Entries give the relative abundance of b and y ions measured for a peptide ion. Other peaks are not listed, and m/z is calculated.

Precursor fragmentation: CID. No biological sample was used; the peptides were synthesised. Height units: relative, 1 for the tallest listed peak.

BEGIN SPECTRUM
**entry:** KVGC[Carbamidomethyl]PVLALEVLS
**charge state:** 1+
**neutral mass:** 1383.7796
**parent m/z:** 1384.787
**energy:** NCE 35
    m/z (Th)        Abund   annotation
--------------------------------------
     641.344         0.06           b6
     754.428         0.13           b7
     825.465         0.14           b8
     938.549         0.22           b9
     940.571         0.03           y9
    1067.592         0.30          b10
    1166.660         0.67          b11
    1279.744         1.00          b12
END SPECTRUM

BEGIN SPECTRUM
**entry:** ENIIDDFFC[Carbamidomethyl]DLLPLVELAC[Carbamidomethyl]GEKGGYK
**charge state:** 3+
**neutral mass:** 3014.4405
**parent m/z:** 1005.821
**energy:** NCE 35
    m/z (Th)        Abund   annotation
--------------------------------------
     357.177         0.04           b3
     424.219         0.04           y4
     470.261         0.02           b4
     552.314         0.02           y5
     585.288         0.02           b5
     606.290         0.02       y11^2+
     700.315         0.02           b6
     760.893         0.20       y14^2+
     817.435         0.10       y15^2+
     847.383         0.03           b7
     873.977         0.04       y16^2+
     898.409         0.02           y8
     931.490         0.15       y17^2+
     969.446         0.03           y9
     994.452         0.08           b8
    1011.505         0.04       y18^2+
    1082.530         0.02          y10
    1085.040         0.64       y19^2+
    1154.482         0.02           b9
    1158.574         0.32       y20^2+
    1211.573         0.02          y11
    1216.087         0.40       y21^2+
    1273.601         1.00       y22^2+
    1310.641         0.01          y12
    1330.143         0.56       y23^2+
    1386.685         0.08       y24^2+
    1435.175         0.01       b25^2+
    1520.778         0.05          y14
END SPECTRUM

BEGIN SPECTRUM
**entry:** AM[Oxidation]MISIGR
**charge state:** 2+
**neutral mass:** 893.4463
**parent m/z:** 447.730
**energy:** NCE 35
    m/z (Th)        Abund   annotation
--------------------------------------
     175.119         0.03           y1
     219.080         0.35           b2
     232.140         0.12           y2
     338.694         0.01        y6^2+
     345.224         0.09           y3
     350.120         0.26           b3
     412.212         0.16        y7^2+
     432.257         0.57           y4
     463.204         0.17           b4
     545.341         0.38           y5
     550.236         0.04           b5
     663.320         0.04           b6
     676.381         1.00           y6
     720.342         0.02           b7
END SPECTRUM

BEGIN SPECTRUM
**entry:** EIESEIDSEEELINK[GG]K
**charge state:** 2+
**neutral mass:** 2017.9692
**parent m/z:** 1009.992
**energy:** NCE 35
    m/z (Th)        Abund   annotation
--------------------------------------
     372.177         0.06           b3
     389.251         0.16           y2
     459.209         0.05           b4
     503.294         0.98           y3
     588.251         0.18           b5
     602.314         0.02        y9^2+
     616.378         0.51           y4
     659.828         0.03       y10^2+
     701.335         0.14           b6
     716.370         0.09       y11^2+
     729.462         0.45           y5
     780.891         0.05       y12^2+
     816.362         0.25           b7
     824.407         0.50       y13^2+
     858.504         0.33           y6
     888.929         0.46       y14^2+
     903.394         0.09           b8
     936.939         0.04       b15^2+
     945.471         0.10       y15^2+
     987.547         0.47           y7
    1032.437         0.08           b9
    1116.589         0.21           y8
    1161.479         0.11          b10
    1203.622         0.83           y9
    1290.522         0.15          b11
    1318.649         1.00          y10
    1403.606         0.22          b12
    1431.733         0.49          y11
    1516.690         0.24          b13
    1560.775         0.09          y12
    1630.733         0.05          b14
    1647.807         0.07          y13
    1776.850         0.04          y14
    1872.871         0.05          b15
END SPECTRUM

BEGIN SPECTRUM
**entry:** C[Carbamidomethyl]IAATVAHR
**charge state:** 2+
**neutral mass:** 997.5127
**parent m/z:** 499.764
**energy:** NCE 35
    m/z (Th)        Abund   annotation
--------------------------------------
     175.119         0.08           y1
     241.645         0.01        y4^2+
     274.122         0.21           b2
     292.169         0.01        y5^2+
     312.178         0.07           y2
     327.688         0.03        y6^2+
     345.159         0.26           b3
     363.206         0.09        y7^2+
     383.215         0.17           y3
     412.708         0.04        b8^2+
     416.196         0.08           b4
     419.748         0.04        y8^2+
     482.283         0.64           y4
     517.244         0.03           b5
     583.331         0.29           y5
     616.312         0.10           b6
     654.368         0.32           y6
     687.349         0.06           b7
     725.405         1.00           y7
     824.408         0.09           b8
END SPECTRUM